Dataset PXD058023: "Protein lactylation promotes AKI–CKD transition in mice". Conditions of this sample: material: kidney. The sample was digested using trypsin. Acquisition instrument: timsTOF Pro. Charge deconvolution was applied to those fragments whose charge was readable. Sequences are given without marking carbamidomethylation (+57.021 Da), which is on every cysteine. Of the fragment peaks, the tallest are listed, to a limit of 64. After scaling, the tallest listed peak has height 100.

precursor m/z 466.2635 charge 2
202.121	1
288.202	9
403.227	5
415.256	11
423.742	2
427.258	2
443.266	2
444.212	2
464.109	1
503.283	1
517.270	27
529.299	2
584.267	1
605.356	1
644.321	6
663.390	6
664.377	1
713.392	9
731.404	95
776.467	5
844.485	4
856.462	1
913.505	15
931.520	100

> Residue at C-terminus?
It is arginine (R).

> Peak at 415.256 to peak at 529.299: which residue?
The spacing of 114.043 matches asparagine (N), whose residue mass is 114.043.

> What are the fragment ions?
288.202 [y2 +LR], 403.227 [y3 +D], 517.270 [y4 +N], 731.404 [y5 +K[hydroxyisobutyryl]], 844.485 [y6 +L], 415.256 [b3 +SLK[hydroxyisobutyryl]], 529.299 [b4 +N], 644.321 [b5 +D], 713.392 [y5-H2O], 931.520 [prec]

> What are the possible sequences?
SLK[hydroxyisobutyryl]NDLR
Confidence in the match: 90%